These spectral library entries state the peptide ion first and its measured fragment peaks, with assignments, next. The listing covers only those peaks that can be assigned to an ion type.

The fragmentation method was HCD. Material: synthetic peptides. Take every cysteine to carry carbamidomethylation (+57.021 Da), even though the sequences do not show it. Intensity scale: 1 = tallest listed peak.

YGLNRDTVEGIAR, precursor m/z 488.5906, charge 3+
136.076=0.618 Y immonium
143.118=0.022 int. GL-CO
158.092=0.014 y1-NH3
171.112=0.011 int. GL
175.119=0.095 y1
193.097=0.035 a2
221.092=0.069 b2
229.130=0.044 y2-NH3
246.155=0.070 y2
359.239=0.023 y3
360.176=0.014 b6^2+
399.235=0.011 y4-NH3
401.694=0.021 b7-H2O^2+
402.189=0.010 b7-NH3^2+
410.700=0.015 b7^2+
416.261=0.283 y4
441.257=0.011 int. GLNR
508.776=0.020 y9^2+
527.292=0.046 y5-H2O
545.303=0.366 y5
556.796=0.013 y10-H2O^2+
565.798=0.167 y10^2+
613.334=0.023 y11-H2O^2+
622.340=0.280 y11^2+
641.846=0.080 y12-H2O^2+
644.372=0.048 y6
650.851=1.000 y12^2+
719.346=0.028 b6
745.419=0.025 y7
792.398=0.033 a7
802.382=0.038 b7-H2O
803.372=0.022 b7-NH3
820.394=0.096 b7
860.443=0.022 y8
891.469=0.021 a8
919.461=0.031 b8
Assignment confidence: near certain, 99%

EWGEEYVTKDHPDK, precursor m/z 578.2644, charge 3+
110.071=0.048 H immonium
129.102=0.281 y1-H2O
130.086=0.064 y1-NH3
136.076=0.136 Y immonium
147.113=0.181 y1
159.076=0.124 int. GE-CO
159.092=0.103 W immonium
187.071=0.398 int. GE
201.123=0.035 int. VT
213.087=0.047 int. PD
230.150=0.043 int. TK
231.098=0.040 int. EE-CO
235.118=0.041 int. HP
235.144=0.076 int. YV-CO
253.095=0.068 int. DH
259.093=0.034 int. EE
262.139=0.090 y2
263.138=0.041 int. YV
265.118=0.084 int. EY-CO
288.134=0.229 a2
293.113=0.078 int. EY
298.119=0.353 b2-H2O
316.113=0.277 int. GEE
341.181=0.057 y3-H2O
355.138=0.063 b3-H2O
359.192=0.532 y3
420.713=0.092 y7^2+
470.247=0.115 y8^2+
478.240=0.096 y4-H2O
479.177=0.078 int. GEEY
482.236=0.092 int. TKDH
484.184=0.034 b4-H2O
496.250=0.217 y4
542.777=0.051 y9-H2O^2+
551.779=0.244 y9^2+
572.265=0.033 prec-H2O^3+
593.270=0.032 y5-H2O
607.296=0.186 y10-H2O^2+
611.280=0.141 y5
616.300=0.291 y10^2+
671.818=0.084 y11-H2O^2+
680.821=0.090 y11^2+
700.327=0.272 y12-H2O^2+
709.332=1.000 y12^2+
739.373=0.144 y6
802.376=0.034 y13^2+
822.413=0.071 y7-H2O
840.420=0.490 y7
921.477=0.041 y8-H2O
939.487=0.235 y8
1102.555=0.101 y9
1231.603=0.046 y10
Assignment confidence: near certain, 99%